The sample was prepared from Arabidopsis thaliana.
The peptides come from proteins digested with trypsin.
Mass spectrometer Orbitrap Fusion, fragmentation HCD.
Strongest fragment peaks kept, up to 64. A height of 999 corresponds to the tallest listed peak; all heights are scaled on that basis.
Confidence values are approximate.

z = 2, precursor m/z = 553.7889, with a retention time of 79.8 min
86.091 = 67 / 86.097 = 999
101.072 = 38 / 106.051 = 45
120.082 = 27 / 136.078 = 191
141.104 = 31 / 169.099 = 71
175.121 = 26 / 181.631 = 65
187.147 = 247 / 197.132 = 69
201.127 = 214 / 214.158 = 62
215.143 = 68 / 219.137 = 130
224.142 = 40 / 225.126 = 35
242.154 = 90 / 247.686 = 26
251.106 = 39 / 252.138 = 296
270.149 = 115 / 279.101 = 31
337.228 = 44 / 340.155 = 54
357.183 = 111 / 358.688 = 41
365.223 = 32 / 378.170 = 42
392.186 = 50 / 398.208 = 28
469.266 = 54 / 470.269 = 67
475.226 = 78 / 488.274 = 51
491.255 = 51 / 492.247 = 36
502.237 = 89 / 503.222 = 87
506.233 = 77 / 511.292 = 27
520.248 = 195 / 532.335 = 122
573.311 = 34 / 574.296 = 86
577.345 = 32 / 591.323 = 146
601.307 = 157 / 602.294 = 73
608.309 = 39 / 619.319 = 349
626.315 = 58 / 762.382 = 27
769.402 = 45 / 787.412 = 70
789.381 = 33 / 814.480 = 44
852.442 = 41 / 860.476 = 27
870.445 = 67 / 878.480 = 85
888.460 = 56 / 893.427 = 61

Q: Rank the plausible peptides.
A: QLDYVPATIS 99%

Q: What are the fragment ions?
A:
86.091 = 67 none / 86.097 = 999 imm. L/I
101.072 = 38 a1 / 106.051 = 45 y1
120.082 = 27 none / 136.078 = 191 imm. Y
141.104 = 31 int. PA-CO / 169.099 = 71 int. PA
175.121 = 26 none / 181.631 = 65 none
187.147 = 247 int. TI-CO / 197.132 = 69 int. VP
201.127 = 214 y2-H2O / 214.158 = 62 a2
215.143 = 68 int. TI / 219.137 = 130 y2
224.142 = 40 b2-H2O / 225.126 = 35 b2-NH3
242.154 = 90 b2 / 247.686 = 26 none
251.106 = 39 int. DY-CO / 252.138 = 296 int. PAT-H2O
270.149 = 115 int. PAT / 279.101 = 31 int. DY
337.228 = 44 none / 340.155 = 54 b3-NH3
357.183 = 111 b3 / 358.688 = 41 none
365.223 = 32 none / 378.170 = 42 int. DYV
392.186 = 50 int. LDY / 398.208 = 28 none
469.266 = 54 none / 470.269 = 67 y5-H2O
475.226 = 78 int. DYVP / 488.274 = 51 none
491.255 = 51 int. LDYV / 492.247 = 36 none
502.237 = 89 b4-H2O / 503.222 = 87 b4-NH3
506.233 = 77 none / 511.292 = 27 none
520.248 = 195 b4 / 532.335 = 122 none
573.311 = 34 none / 574.296 = 86 none
577.345 = 32 none / 591.323 = 146 a5
601.307 = 157 b5-H2O / 602.294 = 73 b5-NH3
608.309 = 39 none / 619.319 = 349 b5
626.315 = 58 none / 762.382 = 27 none
769.402 = 45 b7-H2O / 787.412 = 70 b7
789.381 = 33 none / 814.480 = 44 none
852.442 = 41 none / 860.476 = 27 none
870.445 = 67 b8-H2O / 878.480 = 85 none
888.460 = 56 b8 / 893.427 = 61 none

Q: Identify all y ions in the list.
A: y1 and y2.

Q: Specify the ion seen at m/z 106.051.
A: At m/z 106.051: y1, corresponding to the last residue (S), charge 1+.

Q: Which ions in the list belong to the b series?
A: b2, b3, b4, b5, b7 and b8.